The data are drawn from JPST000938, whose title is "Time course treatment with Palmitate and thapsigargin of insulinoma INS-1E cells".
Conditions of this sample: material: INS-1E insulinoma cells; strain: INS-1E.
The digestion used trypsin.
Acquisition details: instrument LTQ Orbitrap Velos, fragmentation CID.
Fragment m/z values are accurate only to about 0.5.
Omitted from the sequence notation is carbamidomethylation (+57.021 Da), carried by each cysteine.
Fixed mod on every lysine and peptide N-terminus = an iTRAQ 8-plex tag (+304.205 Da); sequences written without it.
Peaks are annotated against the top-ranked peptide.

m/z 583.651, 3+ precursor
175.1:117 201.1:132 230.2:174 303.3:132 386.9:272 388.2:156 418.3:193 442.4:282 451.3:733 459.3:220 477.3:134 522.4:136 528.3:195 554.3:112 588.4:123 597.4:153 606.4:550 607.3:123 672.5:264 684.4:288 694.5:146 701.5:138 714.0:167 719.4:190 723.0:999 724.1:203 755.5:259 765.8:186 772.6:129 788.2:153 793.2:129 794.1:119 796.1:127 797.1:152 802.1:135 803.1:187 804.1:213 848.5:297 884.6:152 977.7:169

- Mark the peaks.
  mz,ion
175.1,y1 +R
303.3,y2 +Q
459.3,y3 +R
588.4,y4 +E
701.5,y5 +L
772.6,y6 +A
386.9,y6++
451.3,y7++ +E
672.5,y11++
477.3,b2 +TA
606.4,b3 +E
719.4,b4 +L
848.5,b5 +E
977.7,b6 +E
788.2,b11++
684.4,y5-NH3
442.4,y7-H2O++ or y3-NH3
607.3,b3 M+1

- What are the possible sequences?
  TAELEEALERQR (prob. 99%)

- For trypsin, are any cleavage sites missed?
  Total missed: 1 (after R10).